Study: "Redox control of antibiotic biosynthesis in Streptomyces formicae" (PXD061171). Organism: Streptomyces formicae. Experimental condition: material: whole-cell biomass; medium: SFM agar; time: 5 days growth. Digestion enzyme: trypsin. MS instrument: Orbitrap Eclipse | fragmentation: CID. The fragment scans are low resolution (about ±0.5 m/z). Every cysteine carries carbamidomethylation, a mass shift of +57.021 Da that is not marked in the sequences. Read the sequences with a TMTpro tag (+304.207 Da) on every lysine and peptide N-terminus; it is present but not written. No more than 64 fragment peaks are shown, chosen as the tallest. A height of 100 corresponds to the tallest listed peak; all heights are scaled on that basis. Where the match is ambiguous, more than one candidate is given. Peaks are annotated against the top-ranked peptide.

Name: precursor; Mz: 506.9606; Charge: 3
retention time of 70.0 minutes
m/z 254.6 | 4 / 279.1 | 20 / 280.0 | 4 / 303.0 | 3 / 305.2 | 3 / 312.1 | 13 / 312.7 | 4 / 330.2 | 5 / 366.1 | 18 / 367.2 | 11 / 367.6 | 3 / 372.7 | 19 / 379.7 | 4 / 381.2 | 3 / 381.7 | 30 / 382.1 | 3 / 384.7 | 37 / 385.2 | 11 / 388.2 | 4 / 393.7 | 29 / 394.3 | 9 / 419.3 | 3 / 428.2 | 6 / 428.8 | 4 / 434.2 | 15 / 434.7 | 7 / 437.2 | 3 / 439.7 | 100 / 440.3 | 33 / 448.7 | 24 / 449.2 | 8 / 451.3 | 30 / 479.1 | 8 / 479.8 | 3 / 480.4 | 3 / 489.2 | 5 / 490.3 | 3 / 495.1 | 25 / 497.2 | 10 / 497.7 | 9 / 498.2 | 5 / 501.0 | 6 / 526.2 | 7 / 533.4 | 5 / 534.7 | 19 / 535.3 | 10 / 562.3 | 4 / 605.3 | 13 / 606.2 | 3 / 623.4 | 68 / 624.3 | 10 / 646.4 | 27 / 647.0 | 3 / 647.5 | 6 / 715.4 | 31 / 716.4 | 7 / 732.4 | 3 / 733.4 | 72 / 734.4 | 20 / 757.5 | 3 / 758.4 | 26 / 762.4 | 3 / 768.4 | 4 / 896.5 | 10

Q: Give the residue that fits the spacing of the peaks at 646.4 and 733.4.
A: The spacing comes out at 87.0. That corresponds to serine (S), residue mass 87.0.

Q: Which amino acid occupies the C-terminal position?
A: K, that is, lysine.

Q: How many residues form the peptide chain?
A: Its length is 8 residues.

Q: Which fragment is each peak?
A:
b5-H2O++ 439.7
b4+ 733.4
y3+ 623.4
y4-H2O++ 384.7
b4-H2O+ 715.4
y1+ 451.3
y4++ 393.7
b3+ 646.4
b5++ 448.7
b4+ iso1 734.4
b7++ 534.7
y1-NH3+ 434.2
y3++ 312.1
y3-H2O+ 605.3
y3+ iso1 624.3
b5+ 896.5
b6-H2O++ 497.2
b4-H2O+ iso1 716.4
b2+ 533.4
y4-H2O+ 768.4
y2++ 254.6
y5++ 437.2
y3-H2O+ iso1 606.2

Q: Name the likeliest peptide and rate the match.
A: LDLSYDGK
Estimated probability: 99%